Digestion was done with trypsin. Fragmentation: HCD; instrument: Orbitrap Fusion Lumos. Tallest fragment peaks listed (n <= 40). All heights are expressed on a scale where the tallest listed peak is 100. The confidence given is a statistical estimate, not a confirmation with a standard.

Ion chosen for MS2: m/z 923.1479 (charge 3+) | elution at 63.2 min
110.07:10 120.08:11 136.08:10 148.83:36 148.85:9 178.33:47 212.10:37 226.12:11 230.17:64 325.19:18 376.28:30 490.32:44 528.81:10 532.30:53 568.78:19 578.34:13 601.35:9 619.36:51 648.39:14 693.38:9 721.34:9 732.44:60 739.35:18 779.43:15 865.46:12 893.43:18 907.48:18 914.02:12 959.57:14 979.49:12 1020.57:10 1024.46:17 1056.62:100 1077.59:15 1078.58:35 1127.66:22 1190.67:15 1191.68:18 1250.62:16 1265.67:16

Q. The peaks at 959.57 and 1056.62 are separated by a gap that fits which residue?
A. The residue matching the gap of 97.05 is proline (P), residue mass 97.05.

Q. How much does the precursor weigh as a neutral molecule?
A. The value is 2766.422 Da, the product of (m/z − 1.00728) and 3.

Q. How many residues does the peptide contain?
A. 22 residues in total.

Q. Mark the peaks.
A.
| m/z | ion |
|---|---|
| 376.28 | y1+ |
| 490.32 | y2+ |
| 619.36 | y3+ |
| 732.44 | y4+ |
| 959.57 | y6+ |
| 1056.62 | y7+ |
| 528.81 | y7++ |
| 1127.66 | y8+ |
| 578.34 | b3+ |
| 693.38 | b4+ |
| 865.46 | b6+ |
| 979.49 | b7+ |
| 1078.58 | b8+ |
| 1250.62 | b10+ |
| 601.35 | y3-H2O+ |
| 1265.67 | y20-NH3++ |
| 212.10 | internal-PN |
| 325.19 | internal-PNI |
| 120.08 | immonium F |
| 136.08 | immonium Y |
| 230.17 | whole tag |

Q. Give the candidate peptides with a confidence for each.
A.
* YGK[TMT6plex]DATNVGDEGGFAPNILENK[TMT6plex]	99%

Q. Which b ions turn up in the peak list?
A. b3, b4, b6, b7, b8 and b10.